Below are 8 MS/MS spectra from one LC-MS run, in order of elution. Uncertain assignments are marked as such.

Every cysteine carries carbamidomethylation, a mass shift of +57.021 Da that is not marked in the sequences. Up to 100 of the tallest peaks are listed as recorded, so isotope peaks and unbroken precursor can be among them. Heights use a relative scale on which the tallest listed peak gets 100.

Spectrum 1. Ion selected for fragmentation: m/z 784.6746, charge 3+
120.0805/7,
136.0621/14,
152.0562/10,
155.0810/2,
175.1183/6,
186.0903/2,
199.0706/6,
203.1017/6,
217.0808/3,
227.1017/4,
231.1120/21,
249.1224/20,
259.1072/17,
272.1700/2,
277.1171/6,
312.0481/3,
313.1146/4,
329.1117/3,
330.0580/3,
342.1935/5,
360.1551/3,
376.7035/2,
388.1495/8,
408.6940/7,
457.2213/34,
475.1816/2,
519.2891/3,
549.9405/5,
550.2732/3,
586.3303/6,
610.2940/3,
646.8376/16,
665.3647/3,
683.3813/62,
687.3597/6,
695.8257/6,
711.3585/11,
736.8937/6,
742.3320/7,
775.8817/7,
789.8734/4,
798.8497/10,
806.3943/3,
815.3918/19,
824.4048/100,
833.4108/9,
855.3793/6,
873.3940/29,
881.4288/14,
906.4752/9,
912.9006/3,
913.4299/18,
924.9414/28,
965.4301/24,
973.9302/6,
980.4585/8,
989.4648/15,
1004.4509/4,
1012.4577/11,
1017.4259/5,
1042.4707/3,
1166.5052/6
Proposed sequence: EFESNPEETREPGS[Phospho]PPSVQR
Reliability: 0.99
Labelled peaks: {"120.0805": "immonium F", "155.0810": "internal-PG", "175.1183": "y1", "199.0706": "internal-ES-H2O", "217.0808": "internal-ES", "227.1017": "internal-PE", "249.1224": "a2", "259.1072": "b2-H2O", "277.1171": "b2", "342.1935": "y6²⁺", "376.7035": "y7-H3PO4²⁺", "388.1495": "b3-H2O", "475.1816": "b4-H2O", "586.3303": "y5", "646.8376": "y12-H3PO4²⁺", "665.3647": "y6-H2O", "683.3813": "y6", "695.8257": "y12²⁺", "711.3585": "y13-H3PO4²⁺", "742.3320": "internal-PEETRE", "775.8817": "y14-H3PO4²⁺", "824.4048": "y15-H3PO4²⁺", "873.3940": "y15²⁺", "881.4288": "y16-H3PO4²⁺", "906.4752": "y9-H3PO4", "924.9414": "y17-H3PO4²⁺", "973.9302": "y17²⁺", "989.4648": "y18-H3PO4²⁺", "1004.4509": "y9"}

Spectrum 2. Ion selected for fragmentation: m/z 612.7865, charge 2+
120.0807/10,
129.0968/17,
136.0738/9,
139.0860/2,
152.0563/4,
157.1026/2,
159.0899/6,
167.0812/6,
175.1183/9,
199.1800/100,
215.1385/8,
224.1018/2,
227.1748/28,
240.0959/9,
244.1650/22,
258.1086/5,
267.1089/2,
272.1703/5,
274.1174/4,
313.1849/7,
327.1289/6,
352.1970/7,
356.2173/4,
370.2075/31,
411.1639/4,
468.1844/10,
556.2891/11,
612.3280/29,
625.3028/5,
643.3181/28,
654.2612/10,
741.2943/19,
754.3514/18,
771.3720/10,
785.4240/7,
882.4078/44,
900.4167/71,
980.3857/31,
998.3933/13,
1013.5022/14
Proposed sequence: IIEQSWGS[Phospho]PK
Reliability: 0.99
Labelled peaks: {"159.0899": "immonium W", "199.1800": "a2", "227.1748": "b2", "240.0959": "internal-EQ-H2O", "244.1650": "y2", "258.1086": "internal-EQ", "274.1174": "internal-SW", "313.1849": "y3-H3PO4", "356.2173": "b3", "370.2075": "y4-H3PO4", "411.1639": "y3", "468.1844": "y4", "556.2891": "y5-H3PO4", "643.3181": "y6-H3PO4", "654.2612": "y5", "741.2943": "y6", "771.3720": "y7-H3PO4", "900.4167": "y8-H3PO4", "980.3857": "y8-H2O", "998.3933": "y8", "1013.5022": "y9-H3PO4"}

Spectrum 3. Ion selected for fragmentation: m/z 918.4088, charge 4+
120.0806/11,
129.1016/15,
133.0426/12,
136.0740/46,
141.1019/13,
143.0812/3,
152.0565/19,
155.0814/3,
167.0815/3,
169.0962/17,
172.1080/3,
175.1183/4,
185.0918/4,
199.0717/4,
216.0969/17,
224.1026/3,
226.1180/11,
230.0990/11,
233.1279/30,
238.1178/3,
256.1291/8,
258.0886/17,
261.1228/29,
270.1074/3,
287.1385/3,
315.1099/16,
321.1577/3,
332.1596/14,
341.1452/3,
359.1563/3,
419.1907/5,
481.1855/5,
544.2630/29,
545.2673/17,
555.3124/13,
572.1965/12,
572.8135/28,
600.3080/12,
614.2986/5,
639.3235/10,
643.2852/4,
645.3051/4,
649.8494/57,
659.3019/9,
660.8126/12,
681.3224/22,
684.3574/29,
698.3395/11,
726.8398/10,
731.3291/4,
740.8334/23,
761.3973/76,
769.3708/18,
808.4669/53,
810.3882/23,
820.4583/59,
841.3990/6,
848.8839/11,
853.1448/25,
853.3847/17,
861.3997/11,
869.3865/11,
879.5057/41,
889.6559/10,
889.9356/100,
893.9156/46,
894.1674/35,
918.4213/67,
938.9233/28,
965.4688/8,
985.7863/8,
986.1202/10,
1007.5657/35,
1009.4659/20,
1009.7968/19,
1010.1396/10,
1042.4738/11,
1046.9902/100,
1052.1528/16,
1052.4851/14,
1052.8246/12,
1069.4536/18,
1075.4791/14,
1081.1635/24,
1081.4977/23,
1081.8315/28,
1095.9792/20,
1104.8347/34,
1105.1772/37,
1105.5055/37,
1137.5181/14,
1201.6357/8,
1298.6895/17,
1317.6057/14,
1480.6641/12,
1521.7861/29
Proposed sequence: YPASQASRPQSFCPGCPCPGS[Phospho]PGHQAPRPGPSVV
Reliability: 0.90
Labelled peaks: {"120.0806": "immonium F", "133.0426": "immonium C(cam)", "136.0740": "immonium Y", "141.1019": "internal-PA-CO", "155.0814": "internal-PG", "167.0815": "internal-PS-H2O", "169.0962": "internal-PA", "185.0918": "internal-PS", "216.0969": "internal-SQ", "226.1180": "internal-PQ", "233.1279": "a2", "238.1178": "internal-PAS-H2O", "256.1291": "internal-PAS", "258.0886": "internal-CP", "261.1228": "b2", "315.1099": "internal-CPG", "332.1596": "b3", "419.1907": "b4", "555.3124": "y6", "572.1965": "internal-PGCPC", "572.8135": "y11²⁺", "649.8494": "y13²⁺", "660.8126": "b12²⁺", "684.3574": "y14-H3PO4²⁺", "740.8334": "b13²⁺", "761.3973": "y16-H3PO4²⁺", "808.4669": "y8", "810.3882": "y16²⁺", "879.5057": "y9", "889.9356": "y18-H3PO4²⁺", "893.9156": "p-H3PO4⁴⁺", "894.1674": "p-H3PO4⁴⁺ iso1", "938.9233": "y18²⁺", "1007.5657": "y10", "1046.9902": "y21-H3PO4²⁺", "1095.9792": "y21²⁺", "1137.5181": "y32³⁺", "1201.6357": "y12", "1298.6895": "y13", "1480.6641": "b13", "1521.7861": "y16-H3PO4"}

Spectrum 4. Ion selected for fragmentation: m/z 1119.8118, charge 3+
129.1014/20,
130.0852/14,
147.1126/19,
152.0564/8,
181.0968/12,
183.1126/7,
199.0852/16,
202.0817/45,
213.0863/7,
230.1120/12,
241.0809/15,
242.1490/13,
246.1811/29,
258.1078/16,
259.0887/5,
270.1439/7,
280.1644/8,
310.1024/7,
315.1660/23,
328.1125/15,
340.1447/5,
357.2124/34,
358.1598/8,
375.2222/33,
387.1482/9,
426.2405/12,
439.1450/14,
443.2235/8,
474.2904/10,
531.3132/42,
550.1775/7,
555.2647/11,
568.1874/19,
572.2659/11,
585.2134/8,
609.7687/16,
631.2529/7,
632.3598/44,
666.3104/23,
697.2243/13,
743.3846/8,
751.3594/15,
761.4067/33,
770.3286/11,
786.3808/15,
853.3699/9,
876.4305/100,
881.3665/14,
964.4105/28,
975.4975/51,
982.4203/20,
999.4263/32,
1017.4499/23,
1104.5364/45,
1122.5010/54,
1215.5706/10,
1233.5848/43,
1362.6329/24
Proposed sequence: SNIQENTQTPTVQEES[Phospho]EEEEVDETGVEVK
Reliability: 0.50
Next best: SNIQENTQTPT[Phospho]VQEESEEEEVDETGVEVK 0.30; SNIQENTQT[Phospho]PTVQEESEEEEVDETGVEVK 0.10
Labelled peaks (top candidate): {"129.1014": "y1-H2O", "130.0852": "y1-NH3", "147.1126": "y1", "202.0817": "b2", "230.1120": "internal-TQ", "242.1490": "internal-IQ", "246.1811": "y2", "258.1078": "internal-QE", "315.1660": "b3", "357.2124": "y3-H2O", "358.1598": "internal-EEV", "375.2222": "y3", "387.1482": "internal-QEE", "443.2235": "b4", "474.2904": "y4", "531.3132": "y5", "572.2659": "b5", "632.3598": "y6", "761.4067": "y7", "770.3286": "b7-NH3", "876.4305": "y8", "975.4975": "y9", "1104.5364": "y10", "1122.5010": "y20-H3PO4²⁺", "1215.5706": "y11-H2O", "1233.5848": "y11", "1362.6329": "y12"}

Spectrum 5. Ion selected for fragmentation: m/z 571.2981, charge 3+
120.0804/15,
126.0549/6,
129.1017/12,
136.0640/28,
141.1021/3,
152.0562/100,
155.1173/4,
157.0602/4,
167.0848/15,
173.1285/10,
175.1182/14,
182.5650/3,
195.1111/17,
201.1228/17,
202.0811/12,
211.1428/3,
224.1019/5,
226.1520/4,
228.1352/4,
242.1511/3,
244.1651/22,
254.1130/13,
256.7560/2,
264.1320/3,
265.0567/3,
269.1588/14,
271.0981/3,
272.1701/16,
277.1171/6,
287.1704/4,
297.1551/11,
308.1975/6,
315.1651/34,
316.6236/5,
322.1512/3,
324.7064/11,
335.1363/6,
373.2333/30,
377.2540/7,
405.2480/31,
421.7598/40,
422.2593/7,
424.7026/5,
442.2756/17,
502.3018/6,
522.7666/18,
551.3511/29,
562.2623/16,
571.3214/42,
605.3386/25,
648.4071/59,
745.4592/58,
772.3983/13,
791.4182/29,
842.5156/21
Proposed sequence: NSPS[Phospho]PPPLPPPPPLPK
Reliability: 0.85
Labelled peaks: {"129.1017": "y1-H2O", "202.0811": "b2", "244.1651": "y2", "308.1975": "internal-PPL", "324.7064": "y6²⁺", "373.2333": "y7²⁺", "405.2480": "internal-PPPL", "421.7598": "y8²⁺", "422.2593": "y8²⁺ iso1", "502.3018": "internal-PPPLP", "551.3511": "y5", "562.2623": "b6-H3PO4", "648.4071": "y6", "745.4592": "y7", "772.3983": "b8-H3PO4", "842.5156": "y8"}

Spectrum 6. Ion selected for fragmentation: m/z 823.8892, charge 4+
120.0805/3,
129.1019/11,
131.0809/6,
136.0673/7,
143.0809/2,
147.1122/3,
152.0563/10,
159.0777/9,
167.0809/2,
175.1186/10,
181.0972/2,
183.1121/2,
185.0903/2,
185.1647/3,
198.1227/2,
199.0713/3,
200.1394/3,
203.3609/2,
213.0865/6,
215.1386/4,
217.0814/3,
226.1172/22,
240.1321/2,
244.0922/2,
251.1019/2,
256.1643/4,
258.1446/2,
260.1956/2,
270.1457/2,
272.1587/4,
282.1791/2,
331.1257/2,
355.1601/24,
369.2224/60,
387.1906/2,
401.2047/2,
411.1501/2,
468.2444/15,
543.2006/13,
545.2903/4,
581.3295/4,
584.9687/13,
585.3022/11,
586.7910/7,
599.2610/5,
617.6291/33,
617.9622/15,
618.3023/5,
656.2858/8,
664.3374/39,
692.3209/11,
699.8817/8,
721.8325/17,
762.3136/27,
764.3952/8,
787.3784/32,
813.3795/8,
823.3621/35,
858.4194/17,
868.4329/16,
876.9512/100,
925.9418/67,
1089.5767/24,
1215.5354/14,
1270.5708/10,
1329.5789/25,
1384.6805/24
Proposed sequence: SALEKEEPDSENIPQELLSNLGHPES[Phospho]PPR
Reliability: 0.99
Labelled peaks: {"131.0809": "a2", "159.0777": "b2", "175.1186": "y1", "185.0903": "internal-PD-CO", "198.1227": "internal-PQ-CO", "199.0713": "internal-SE-H2O", "213.0865": "internal-PD", "217.0814": "internal-SE", "226.1172": "internal-PQ", "240.1321": "internal-EK-H2O", "244.0922": "internal-EN", "258.1446": "internal-EK", "272.1587": "b3", "331.1257": "internal-SEN", "355.1601": "internal-PQE", "369.2224": "y3", "401.2047": "b4", "468.2444": "internal-IPQE", "543.2006": "internal-PDSEN", "581.3295": "internal-PQELL", "586.7910": "y11-H3PO4²⁺", "599.2610": "b11-H2O²⁺", "617.6291": "y16³⁺", "617.9622": "y16³⁺ iso1", "618.3023": "y16³⁺ iso2", "656.2858": "b12-H2O²⁺", "664.3374": "y6-H3PO4", "692.3209": "y12²⁺", "699.8817": "y13-H3PO4²⁺", "721.8325": "b13²⁺", "762.3136": "y6", "764.3952": "y14-H3PO4²⁺", "787.3784": "b7", "813.3795": "y14²⁺", "858.4194": "y8-H3PO4", "876.9512": "y16-H3PO4²⁺", "925.9418": "y16²⁺", "1215.5354": "b11", "1270.5708": "y11", "1329.5789": "b12"}

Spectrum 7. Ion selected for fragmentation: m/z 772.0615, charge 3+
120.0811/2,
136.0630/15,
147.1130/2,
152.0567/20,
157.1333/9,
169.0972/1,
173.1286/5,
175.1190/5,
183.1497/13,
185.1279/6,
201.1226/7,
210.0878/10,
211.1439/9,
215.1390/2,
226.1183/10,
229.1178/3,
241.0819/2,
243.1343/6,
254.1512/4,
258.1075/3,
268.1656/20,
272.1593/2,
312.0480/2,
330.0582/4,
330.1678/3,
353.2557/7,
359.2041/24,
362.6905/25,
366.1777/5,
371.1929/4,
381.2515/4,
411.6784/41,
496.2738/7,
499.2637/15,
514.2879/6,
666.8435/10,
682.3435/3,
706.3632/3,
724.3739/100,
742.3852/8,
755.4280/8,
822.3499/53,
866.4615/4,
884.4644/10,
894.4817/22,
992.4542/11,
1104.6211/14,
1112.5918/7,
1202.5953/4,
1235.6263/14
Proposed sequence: ALSLELQEVEPLGLPQAS[Phospho]PSR
Reliability: 0.99
Labelled peaks: {"157.1333": "a2", "173.1286": "internal-LS-CO", "175.1190": "y1", "183.1497": "internal-PL-CO", "185.1279": "b2", "201.1226": "internal-LS", "211.1439": "internal-PL", "215.1390": "internal-LE-CO", "226.1183": "internal-PQ", "229.1178": "internal-EV", "243.1343": "internal-LE", "254.1512": "b3-H2O", "258.1075": "internal-QE", "268.1656": "internal-PLG", "272.1593": "b3", "330.1678": "internal-SLE", "359.2041": "y3", "362.6905": "y7-H3PO4²⁺", "371.1929": "internal-ELQ", "381.2515": "internal-PLGL", "411.6784": "y7²⁺", "496.2738": "b5-H2O", "499.2637": "y5-H3PO4", "514.2879": "b5", "724.3739": "y7-H3PO4", "755.4280": "b7", "822.3499": "y7", "866.4615": "b8-H2O", "884.4644": "b8", "894.4817": "y9-H3PO4", "992.4542": "y9", "1104.6211": "y11-H3PO4", "1112.5918": "b10", "1202.5953": "y11"}

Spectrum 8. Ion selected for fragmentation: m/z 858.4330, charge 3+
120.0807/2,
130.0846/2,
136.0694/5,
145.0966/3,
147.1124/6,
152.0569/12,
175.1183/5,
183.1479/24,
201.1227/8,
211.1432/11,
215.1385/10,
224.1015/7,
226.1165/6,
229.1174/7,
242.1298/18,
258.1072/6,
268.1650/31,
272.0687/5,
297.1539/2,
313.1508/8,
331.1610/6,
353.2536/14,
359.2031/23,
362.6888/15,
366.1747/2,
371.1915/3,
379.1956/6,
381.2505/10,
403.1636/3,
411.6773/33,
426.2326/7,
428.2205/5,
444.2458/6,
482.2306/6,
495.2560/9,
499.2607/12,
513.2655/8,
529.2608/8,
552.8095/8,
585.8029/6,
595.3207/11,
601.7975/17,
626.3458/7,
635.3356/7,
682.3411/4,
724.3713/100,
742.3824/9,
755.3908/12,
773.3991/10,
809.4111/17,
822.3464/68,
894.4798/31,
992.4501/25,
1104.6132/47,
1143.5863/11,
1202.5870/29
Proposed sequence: ATSALSLELQEVEPLGLPQAS[Phospho]PSR
Reliability: 0.90
Labelled peaks: {"145.0966": "a2", "175.1183": "y1", "183.1479": "internal-PL-CO", "201.1227": "internal-LS", "211.1432": "internal-PL", "226.1165": "internal-PQ", "229.1174": "internal-EV", "258.1072": "internal-QE", "268.1650": "internal-PLG", "297.1539": "internal-PQA", "313.1508": "b4-H2O", "331.1610": "b4", "359.2031": "y3", "362.6888": "y7-H3PO4²⁺", "371.1915": "internal-ELQ", "381.2505": "internal-PLGL", "403.1636": "y7-NH3²⁺", "411.6773": "y7²⁺", "426.2326": "b5-H2O", "428.2205": "y4-H3PO4", "444.2458": "b5", "499.2607": "y5-H3PO4", "513.2655": "b6-H2O", "552.8095": "y11-H3PO4²⁺", "601.7975": "y11²⁺", "626.3458": "b7-H2O", "724.3713": "y7-H3PO4", "755.3908": "b8-H2O", "773.3991": "b8", "822.3464": "y7", "894.4798": "y9-H3PO4", "992.4501": "y9", "1104.6132": "y11-H3PO4", "1143.5863": "b11", "1202.5870": "y11"}

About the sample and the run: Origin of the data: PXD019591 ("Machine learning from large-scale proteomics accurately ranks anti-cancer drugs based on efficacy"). The sample was sourced from Homo sapiens. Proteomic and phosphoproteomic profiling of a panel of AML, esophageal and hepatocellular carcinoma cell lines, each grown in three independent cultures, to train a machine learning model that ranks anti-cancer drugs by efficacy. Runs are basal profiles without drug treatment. Proteins were digested with trypsin. Data were collected on Q Exactive Plus.